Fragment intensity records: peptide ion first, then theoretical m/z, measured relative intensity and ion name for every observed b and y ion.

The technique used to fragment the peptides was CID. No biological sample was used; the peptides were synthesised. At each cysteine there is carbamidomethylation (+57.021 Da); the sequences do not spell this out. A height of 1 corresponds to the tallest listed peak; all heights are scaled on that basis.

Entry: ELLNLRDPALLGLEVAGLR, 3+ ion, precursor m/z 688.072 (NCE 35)
<pre>
243.134:0.03 b2,
258.169:0.01 y5²⁺,
288.203:0.04 y2,
345.224:0.36 y3,
356.218:0.01 b3,
370.227:0.01 b6²⁺,
379.232:0.01 y7²⁺,
407.743:0.01 y8²⁺,
416.262:0.19 y4,
464.285:0.06 y9²⁺,
470.261:0.01 b4,
476.267:0.01 b8²⁺,
511.785:0.06 b9²⁺,
515.330:0.22 y5,
520.827:0.03 y10²⁺,
556.345:0.02 y11²⁺,
568.327:0.32 b10²⁺,
583.345:0.01 b5,
604.872:0.04 y12²⁺,
624.869:0.57 b11²⁺,
644.373:0.45 y6,
653.380:0.37 b12²⁺,
662.385:0.03 y13²⁺,
709.922:0.25 b13²⁺,
739.446:0.02 b6,
740.436:0.04 y14²⁺,
757.457:0.14 y7,
774.443:0.48 b14²⁺,
796.978:0.04 y15²⁺,
814.478:0.54 y8,
823.977:0.51 b15²⁺,
853.999:0.08 y16²⁺,
854.473:0.08 b7,
859.496:1.00 b16²⁺,
888.007:0.22 b17²⁺,
910.541:0.12 y17²⁺,
927.562:0.12 y9,
951.526:0.01 b8,
1022.563:0.04 b9,
1040.646:0.02 y10,
1111.683:0.01 y11,
1135.647:0.07 b10,
1208.736:0.01 y12,
1248.731:0.02 b11,
1305.753:0.01 b12,
1323.763:0.01 y13,
1418.837:0.01 b13,
1547.879:0.01 b14,
1592.948:0.01 y15
</pre>

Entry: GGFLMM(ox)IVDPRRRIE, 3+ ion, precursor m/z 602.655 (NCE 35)
<pre>
261.145:0.04 y2,
262.119:0.09 b3,
287.177:0.01 y4²⁺,
365.228:0.01 y5²⁺,
375.203:0.05 b4,
413.754:1.00 y6²⁺,
417.246:0.02 y3,
471.267:0.16 y7²⁺,
506.243:0.06 b5,
520.802:0.11 y8²⁺,
573.347:0.02 y4,
577.344:0.18 y9²⁺,
617.310:0.01 b11²⁺,
650.861:0.20 y10²⁺,
653.279:0.02 b6,
695.360:0.02 b12²⁺,
716.382:0.40 y11²⁺,
729.448:0.01 y5,
766.363:0.12 b7,
772.924:0.36 y12²⁺,
773.411:0.36 b13²⁺,
826.501:0.02 y6,
846.458:0.05 y13²⁺,
865.431:0.05 b8,
941.528:0.04 y7,
980.458:0.14 b9,
1040.596:0.01 y8
</pre>

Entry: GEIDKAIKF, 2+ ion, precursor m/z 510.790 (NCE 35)
<pre>
166.086:0.12 y1,
187.071:0.17 b2,
272.142:0.03 b5²⁺,
294.181:0.27 y2,
300.155:0.06 b3,
303.702:0.02 y5²⁺,
361.216:0.02 y6²⁺,
364.203:0.01 b7²⁺,
407.265:0.05 y3,
415.182:0.08 b4,
417.758:0.67 y7²⁺,
428.250:0.17 b8²⁺,
478.302:0.10 y4,
482.279:0.06 y8²⁺,
543.277:0.05 b5,
606.397:0.16 y5,
614.314:0.12 b6,
721.424:0.30 y6,
727.398:1.00 b7,
834.508:0.19 y7,
855.493:0.19 b8,
963.551:0.01 y8
</pre>

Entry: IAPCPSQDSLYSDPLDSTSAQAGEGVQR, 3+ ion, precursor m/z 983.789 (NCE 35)
<pre>
303.178:0.06 y2,
323.169:0.07 y6²⁺,
358.688:0.05 y7²⁺,
402.246:0.08 y3,
442.212:0.30 b4,
458.236:0.15 y9²⁺,
459.267:0.66 y4,
501.752:0.14 y10²⁺,
539.265:0.08 b5,
552.276:0.05 y11²⁺,
588.310:0.16 y5,
626.297:0.11 b6,
645.331:1.00 y6,
653.305:0.14 y13²⁺,
716.369:0.74 y7,
754.355:0.23 b7,
758.374:0.53 y15²⁺,
815.887:0.28 y16²⁺,
844.427:0.42 y8,
859.403:0.37 y17²⁺,
869.382:0.26 b8,
915.464:0.51 y9,
940.935:0.62 y18²⁺,
956.414:0.52 b9,
1002.496:0.48 y10,
1040.993:0.17 y20²⁺,
1069.498:0.57 b10,
1098.506:0.15 y21²⁺,
1103.544:0.25 y11,
1162.536:0.13 y22²⁺,
1190.576:0.57 y12,
1206.052:0.17 y23²⁺,
1232.562:0.93 b11,
1254.578:0.17 y24²⁺,
1305.603:0.21 y13,
1319.594:0.26 b12,
1383.120:0.13 y26²⁺,
1418.638:0.19 y27²⁺,
1418.687:0.19 y14,
1434.621:0.46 b13,
1515.740:0.20 y15,
1630.767:0.02 y16,
1717.799:0.01 y17,
1759.784:0.07 b16,
1846.816:0.09 b17,
1947.864:0.05 b18
</pre>

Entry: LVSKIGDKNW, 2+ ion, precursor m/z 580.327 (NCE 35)
<pre>
205.097:0.72 y1,
213.160:0.30 b2,
271.189:0.04 b5²⁺,
300.192:0.14 b3,
310.145:0.07 y5²⁺,
319.140:0.31 y2,
357.213:0.15 b7²⁺,
366.687:0.05 y6²⁺,
421.261:0.18 b8²⁺,
428.287:0.40 b4,
447.235:0.44 y3,
478.282:0.32 b9²⁺,
523.785:0.43 y9²⁺,
541.371:1.00 b5,
562.262:0.30 y4,
598.392:0.23 b6,
619.283:0.52 y5,
713.419:0.28 b7,
732.367:0.44 y6,
841.514:0.24 b8,
860.462:0.09 y7,
947.495:0.29 y8,
955.557:0.10 b9,
1046.563:0.03 y9
</pre>

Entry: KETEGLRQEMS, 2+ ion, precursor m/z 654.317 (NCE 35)
<pre>
237.090:0.01 y2,
258.145:0.01 b2,
273.132:0.01 b5²⁺,
359.193:0.01 b3,
366.133:0.01 y3,
382.192:0.01 y6²⁺,
488.235:0.02 b4,
494.192:0.01 y4,
525.748:0.02 y9²⁺,
536.275:0.09 b9²⁺,
545.257:0.38 b5,
590.269:0.05 y10²⁺,
601.795:1.00 b10²⁺,
658.341:0.01 b6,
763.377:0.01 y6,
814.442:0.01 b7,
820.398:0.01 y7,
942.500:0.01 b8,
949.441:0.01 y8,
1050.488:0.08 y9,
1071.543:0.01 b9,
1179.531:0.06 y10,
1202.583:0.01 b10
</pre>

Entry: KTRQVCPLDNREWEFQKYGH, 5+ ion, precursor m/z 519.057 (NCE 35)
<pre>
156.077:0.02 y1,
168.757:0.01 y4³⁺,
188.584:0.01 y3²⁺,
193.629:0.01 b3²⁺,
205.131:0.01 b5³⁺,
211.443:0.01 y5³⁺,
213.098:0.02 y2,
230.150:0.01 b2,
252.632:0.01 y4²⁺,
260.466:0.01 y6³⁺,
303.480:0.01 y7³⁺,
307.193:0.02 b5²⁺,
316.661:0.01 y5²⁺,
328.520:0.01 b8³⁺,
365.507:0.01 y8³⁺,
366.862:0.01 b9³⁺,
376.162:0.06 y3,
386.251:0.01 b3,
387.208:0.06 b6²⁺,
390.195:0.18 y6²⁺,
408.521:0.01 y9³⁺,
435.734:0.01 b7²⁺,
454.717:0.01 y7²⁺,
456.910:0.02 b11³⁺,
460.555:0.01 y10³⁺,
498.569:0.08 y11³⁺,
504.257:0.15 y4,
514.310:0.01 b4,
536.911:0.03 y12³⁺,
547.756:0.04 y8²⁺,
549.790:1.00 b9²⁺,
574.606:0.01 y13³⁺,
604.965:0.20 b14³⁺,
606.957:0.57 y14³⁺,
612.278:0.12 y9²⁺,
613.378:0.05 b5,
632.315:0.05 y5,
653.988:0.10 b15³⁺,
660.300:0.08 y15³⁺,
693.323:0.01 y16³⁺,
696.674:0.02 b16³⁺,
739.372:0.01 b17³⁺,
747.350:0.01 y11²⁺,
749.383:0.01 b12²⁺,
773.409:0.01 b6,
779.383:0.04 y6,
793.727:0.01 b18³⁺,
804.863:0.07 y12²⁺,
812.734:0.01 b19³⁺,
821.726:0.01 y19³⁺,
842.423:0.03 b13²⁺,
861.405:0.02 y13²⁺,
870.461:0.01 b7,
906.944:0.03 b14²⁺,
909.932:0.07 y14²⁺,
980.478:0.02 b15²⁺,
983.545:0.01 b8,
989.947:0.01 y15²⁺,
1094.505:0.01 y8,
1108.555:0.01 b17²⁺,
1218.598:0.01 b19²⁺,
1493.692:0.01 y11
</pre>

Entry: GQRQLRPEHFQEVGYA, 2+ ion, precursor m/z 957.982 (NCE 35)
<pre>
310.140:0.01 y3,
342.188:0.07 b3,
409.208:0.03 y4,
470.247:0.07 b4,
483.267:0.04 b8²⁺,
538.251:0.04 y5,
540.243:0.01 y9²⁺,
551.797:0.06 b9²⁺,
583.331:0.11 b5,
588.770:0.01 y10²⁺,
625.331:0.18 b10²⁺,
666.309:0.11 y6,
689.360:0.21 b11²⁺,
723.362:0.17 y12²⁺,
739.432:0.51 b6,
753.882:1.00 b12²⁺,
787.392:0.03 y13²⁺,
803.416:0.16 b13²⁺,
813.378:0.04 y7,
831.927:0.30 b14²⁺,
836.485:0.09 b7,
865.442:0.16 y14²⁺,
913.458:0.62 b15²⁺,
929.471:0.10 y15²⁺,
950.437:0.15 y8,
965.528:0.18 b8,
1079.479:0.01 y9,
1102.586:0.02 b9,
1176.532:0.27 y10,
1249.655:0.02 b10,
1332.633:0.09 y11,
1377.714:0.01 b11,
1445.717:0.08 y12,
1506.756:0.01 b12,
1573.776:0.09 y13
</pre>

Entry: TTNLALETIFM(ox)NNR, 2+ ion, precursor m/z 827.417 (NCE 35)
<pre>
289.162:0.02 y2,
317.146:0.02 b3,
403.205:0.19 y3,
430.230:0.06 b4,
456.224:0.02 y7²⁺,
501.267:0.11 b5,
550.240:0.32 y4,
577.287:0.01 y9²⁺,
614.351:0.12 b6,
669.348:0.04 y11²⁺,
697.309:1.00 y5,
726.369:0.19 y12²⁺,
743.393:0.16 b7,
776.893:0.01 y13²⁺,
810.393:0.62 y6,
844.441:0.07 b8,
911.440:0.39 y7,
957.525:0.17 b9,
1040.483:0.37 y8,
1104.594:0.10 b10,
1153.567:0.29 y9,
1224.604:0.14 y10,
1251.629:0.12 b11,
1337.688:0.02 y11,
1365.672:0.04 b12,
1451.731:0.01 y12,
1479.715:0.04 b13
</pre>